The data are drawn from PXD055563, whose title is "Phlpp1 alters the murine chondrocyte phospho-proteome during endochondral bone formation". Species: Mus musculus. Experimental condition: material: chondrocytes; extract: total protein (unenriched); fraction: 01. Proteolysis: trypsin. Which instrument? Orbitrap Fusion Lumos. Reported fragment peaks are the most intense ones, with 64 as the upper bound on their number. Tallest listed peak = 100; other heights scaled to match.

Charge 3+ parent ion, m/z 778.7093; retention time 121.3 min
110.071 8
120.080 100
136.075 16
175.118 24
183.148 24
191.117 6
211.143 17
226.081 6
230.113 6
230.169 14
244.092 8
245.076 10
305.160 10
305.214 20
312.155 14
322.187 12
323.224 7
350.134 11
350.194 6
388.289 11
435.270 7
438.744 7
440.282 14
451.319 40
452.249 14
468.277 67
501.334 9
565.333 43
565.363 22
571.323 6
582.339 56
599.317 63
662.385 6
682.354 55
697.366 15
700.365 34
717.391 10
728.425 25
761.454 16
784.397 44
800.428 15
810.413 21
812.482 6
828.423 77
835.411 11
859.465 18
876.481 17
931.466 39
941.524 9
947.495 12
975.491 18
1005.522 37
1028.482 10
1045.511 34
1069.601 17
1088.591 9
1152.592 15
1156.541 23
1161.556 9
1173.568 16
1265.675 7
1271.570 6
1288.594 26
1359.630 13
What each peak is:
* 175.118 = y1
* 322.187 = y2
* 435.270 = y3
* 582.339 = y4
* 697.366 = y5
* 784.397 = y6
* 931.466 = y7
* 1045.511 = y8
* 1173.568 = y9
* 1288.594 = y10
* 1359.630 = y11
* 468.277 = b1
* 599.317 = b2
* 700.365 = b3
* 828.423 = b4
* 975.491 = b5
* 1161.556 = b7
* 305.160 = y2-NH3
* 1028.482 = y8-NH3
* 1156.541 = y9-NH3
* 1271.570 = y10-NH3
* 682.354 = b3-H2O
* 810.413 = b4-H2O
* 440.282 = a1
* 571.323 = a2
* 800.428 = a4
* 947.495 = a5
* 230.113 = int TQ
* 244.092 = int DQ
* 350.134 = int FSD
* 120.080 = Imm-F
* 136.075 = Imm-Y
* 305.214 = cleaved tag
Best match: (+304.21)-YMTQFADQNFSDFLFR
Match probability: 99%
Modified residues: a TMTpro tag on the N-terminus; Precursor mass error: -2.2 ppm; Share of listed intensity explained: 66%; Bonds covered: 15 of 15; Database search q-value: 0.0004; Precursor neutral mass: 2333.106 Da
Probably mixed in: (+304.21)-M(+15.99)LPVDEFLPIMYNK(+304.21), 3+, precursor 778.76. Ions: y1 451.319, b2 565.333, y2 565.363, b3 662.385, y3 728.425, b4 761.454, y4 859.465, b5 876.481, b6 1005.522, y6 1069.601, b7 1152.592, b8 1265.675